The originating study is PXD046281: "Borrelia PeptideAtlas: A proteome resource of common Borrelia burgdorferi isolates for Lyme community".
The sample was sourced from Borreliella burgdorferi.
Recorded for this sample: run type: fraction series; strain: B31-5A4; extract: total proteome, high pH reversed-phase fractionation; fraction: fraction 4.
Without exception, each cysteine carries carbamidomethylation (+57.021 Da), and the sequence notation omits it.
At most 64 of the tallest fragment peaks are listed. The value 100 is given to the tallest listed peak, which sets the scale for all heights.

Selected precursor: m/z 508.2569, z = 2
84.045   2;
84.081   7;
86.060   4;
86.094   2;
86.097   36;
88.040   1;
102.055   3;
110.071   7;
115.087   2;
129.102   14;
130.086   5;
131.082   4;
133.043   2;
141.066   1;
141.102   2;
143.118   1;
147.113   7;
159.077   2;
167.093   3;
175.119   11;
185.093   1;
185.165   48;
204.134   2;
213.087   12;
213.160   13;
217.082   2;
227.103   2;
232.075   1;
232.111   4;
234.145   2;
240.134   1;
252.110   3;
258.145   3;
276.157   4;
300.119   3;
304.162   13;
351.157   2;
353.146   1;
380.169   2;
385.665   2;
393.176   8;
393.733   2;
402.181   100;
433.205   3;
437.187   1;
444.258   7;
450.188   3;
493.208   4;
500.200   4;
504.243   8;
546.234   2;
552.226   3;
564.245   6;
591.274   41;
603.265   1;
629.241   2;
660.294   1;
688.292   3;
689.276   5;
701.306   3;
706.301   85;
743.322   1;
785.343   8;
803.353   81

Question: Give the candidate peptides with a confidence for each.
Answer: IVPN[+0.9840]SAEER
Estimated probability: 99%

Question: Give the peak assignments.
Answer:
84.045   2 imm E-H2O;
84.081   7 none;
86.060   4 none;
86.094   2 none;
86.097   36 imm L/I;
88.040   1 none;
102.055   3 imm E;
110.071   7 none;
115.087   2 none;
129.102   14 none;
130.086   5 none;
131.082   4 internal SA-CO;
133.043   2 none;
141.066   1 internal SA-H2O;
141.102   2 none;
143.118   1 none;
147.113   7 none;
159.077   2 internal SA;
167.093   3 none;
175.119   11 y1;
185.093   1 internal PN[+0.9840]-CO;
185.165   48 a2;
204.134   2 none;
213.087   12 internal PN[+0.9840];
213.160   13 b2;
217.082   2 none;
227.103   2 none;
232.075   1 none;
232.111   4 none;
234.145   2 none;
240.134   1 none;
252.110   3 none;
258.145   3 none;
276.157   4 none;
300.119   3 internal PN[+0.9840]S;
304.162   13 y2;
351.157   2 none;
353.146   1 none;
380.169   2 none;
385.665   2 none;
393.176   8 y7-H2O++;
393.733   2 none;
402.181   100 y7++;
433.205   3 y3;
437.187   1 none;
444.258   7 none;
450.188   3 none;
493.208   4 none;
500.200   4 internal PN[+0.9840]SAE;
504.243   8 y4;
546.234   2 none;
552.226   3 none;
564.245   6 none;
591.274   41 y5;
603.265   1 none;
629.241   2 internal PN[+0.9840]SAEE;
660.294   1 none;
688.292   3 y6-H2O;
689.276   5 y6-NH3;
701.306   3 none;
706.301   85 y6;
743.322   1 none;
785.343   8 y7-H2O;
803.353   81 y7

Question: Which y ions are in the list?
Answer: y1, y2, y3, y4, y5, y6 and y7.

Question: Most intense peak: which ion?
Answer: For m/z 402.181, the assignment is y7++: the last 7 residues (PNSAEER), charge 2+.

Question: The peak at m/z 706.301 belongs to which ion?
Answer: Assignment for m/z 706.301: y6, i.e. the last 6 residues (NSAEER), charge 1+.

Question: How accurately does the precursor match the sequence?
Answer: The deviation from the calculated m/z of 508.2564 is +1.0 ppm.